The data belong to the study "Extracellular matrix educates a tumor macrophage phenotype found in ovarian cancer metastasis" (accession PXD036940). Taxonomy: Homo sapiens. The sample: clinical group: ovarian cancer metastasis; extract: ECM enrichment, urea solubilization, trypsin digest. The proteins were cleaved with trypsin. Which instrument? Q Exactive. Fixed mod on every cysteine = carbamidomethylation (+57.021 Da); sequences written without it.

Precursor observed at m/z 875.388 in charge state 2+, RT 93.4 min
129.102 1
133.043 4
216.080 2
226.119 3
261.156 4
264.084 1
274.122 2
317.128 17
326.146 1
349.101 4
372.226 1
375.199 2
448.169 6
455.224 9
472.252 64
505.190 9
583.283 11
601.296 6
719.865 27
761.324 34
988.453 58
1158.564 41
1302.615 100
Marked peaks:
| m/z | ion |
|---|---|
| 261.16 | y2 |
| 375.20 | y3 |
| 472.25 | y4 |
| 601.30 | y5 |
| 761.32 | y6 |
| 988.45 | y8 |
| 1158.56 | y10 |
| 1302.62 | y12 |
| 317.13 | b2 |
| 448.17 | b3 |
| 505.19 | b4 |
| 455.22 | y4-NH3 |
| 583.28 | y5-H2O |
| 129.10 | a1 |
| 274.12 | int(LC) |
| 326.15 | int(PNN) |
| 349.10 | int(CMG) |
| 133.04 | immonium C(cam) |
Ranking:
- [+43.0058]-LCMGSGLNLCEPNNK	0.90
PTMs: carbamylation on the N-terminus
Source protein: Serotransferrin (TF, P02787)
Residues: 516-530
Organism: Homo sapiens
Neutral mass: 1748.761 Da